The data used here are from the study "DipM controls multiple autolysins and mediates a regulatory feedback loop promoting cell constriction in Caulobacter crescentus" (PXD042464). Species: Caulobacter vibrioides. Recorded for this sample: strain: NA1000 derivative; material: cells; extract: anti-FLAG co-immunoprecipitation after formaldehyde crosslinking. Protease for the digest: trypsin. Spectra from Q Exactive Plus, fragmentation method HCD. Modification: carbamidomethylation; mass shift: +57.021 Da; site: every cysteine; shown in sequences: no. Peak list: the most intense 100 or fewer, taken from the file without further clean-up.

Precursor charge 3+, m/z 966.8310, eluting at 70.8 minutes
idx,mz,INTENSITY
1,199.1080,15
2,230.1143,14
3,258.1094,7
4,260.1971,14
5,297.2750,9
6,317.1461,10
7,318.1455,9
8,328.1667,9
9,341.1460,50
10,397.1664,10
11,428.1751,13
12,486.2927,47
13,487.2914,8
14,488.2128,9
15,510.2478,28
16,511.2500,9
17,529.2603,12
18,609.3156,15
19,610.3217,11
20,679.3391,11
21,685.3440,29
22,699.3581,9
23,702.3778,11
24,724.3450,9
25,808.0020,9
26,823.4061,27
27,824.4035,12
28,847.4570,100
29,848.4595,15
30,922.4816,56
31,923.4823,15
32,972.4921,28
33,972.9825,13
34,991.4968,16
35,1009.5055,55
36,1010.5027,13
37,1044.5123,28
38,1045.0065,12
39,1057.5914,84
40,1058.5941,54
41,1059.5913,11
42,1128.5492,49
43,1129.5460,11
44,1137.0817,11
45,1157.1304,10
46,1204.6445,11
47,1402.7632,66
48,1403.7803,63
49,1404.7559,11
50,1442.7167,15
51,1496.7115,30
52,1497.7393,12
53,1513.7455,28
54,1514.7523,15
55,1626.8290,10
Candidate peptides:
1. AMGHIVDVVSPDQFPTFPLPTYPEIK	near certain, 99%
Modifications: none; Formula: C136H204N30O38S; Precursor mass error: +1.3 ppm; Explained intensity: 65%; Protein: GT1-family glycosyltransferase (CCNA_03455, A0A0H3CEZ7); Residues: 30-55
Fragment ions:
199.1080: int. PT
260.1971: y2
341.1460: int. PDQ
397.1664: b4
428.1751: int. SPDQ
486.2927: y4
487.2914: y4 isotope
488.2128: int. PDQF
510.2478: b5
511.2500: b5 isotope
609.3156: b6
610.3217: b6 isotope
724.3450: b7
823.4061: b8
824.4035: b8 isotope
847.4570: y7
848.4595: y7 isotope
922.4816: b9
923.4823: b9 isotope
991.4968: b10-18
1009.5055: b10
1010.5027: b10 isotope
1057.5914: y9
1058.5941: y9 isotope
1059.5913: y9 2nd isotope
1137.0817: y20-17^2
1204.6445: y10
1402.7632: y12
1496.7115: b14